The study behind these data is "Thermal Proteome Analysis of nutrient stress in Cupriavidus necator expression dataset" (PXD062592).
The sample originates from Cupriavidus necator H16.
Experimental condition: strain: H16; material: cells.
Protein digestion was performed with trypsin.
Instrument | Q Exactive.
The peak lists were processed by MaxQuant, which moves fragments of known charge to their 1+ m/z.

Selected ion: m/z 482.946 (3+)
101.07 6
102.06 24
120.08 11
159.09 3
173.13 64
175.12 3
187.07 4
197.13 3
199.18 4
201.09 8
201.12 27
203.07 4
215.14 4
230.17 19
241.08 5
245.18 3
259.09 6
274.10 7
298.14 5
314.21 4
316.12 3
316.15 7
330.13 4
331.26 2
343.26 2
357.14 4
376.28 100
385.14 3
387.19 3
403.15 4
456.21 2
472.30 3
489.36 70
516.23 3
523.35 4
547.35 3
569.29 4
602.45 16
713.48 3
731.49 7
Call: TVLSDAEELLK(tmt) (prob. 0.99)
Mods: a TMT 6/10/11-plex tag on K11
Calculated monoisotopic mass: 1445.8180 Da
Bonds covered: 6 of 10
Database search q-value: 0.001
Precursor neutral mass: 1445.816 Da
Order not fixed by the main ion series: T1-V2, S4-E7
Peak annotations:
376.28	y1
489.36	y2
173.13	a2
201.12	b2
102.06	imm E
230.17	intact tag
602.45	y3
201.09	int. AE
316.15	int. LSD
731.49	y4
274.10	int. SDA
259.09	int. EE
298.14	int. LSD-18
241.08	int. EE-18
330.13	int. AEE
203.07	int. SD
314.21	b3
403.15	int. SDAE
187.07	int. DA
569.29	b6-18
387.19	int. LSDA
316.12	int. DAE
245.18	y2(2+)
713.48	y4-18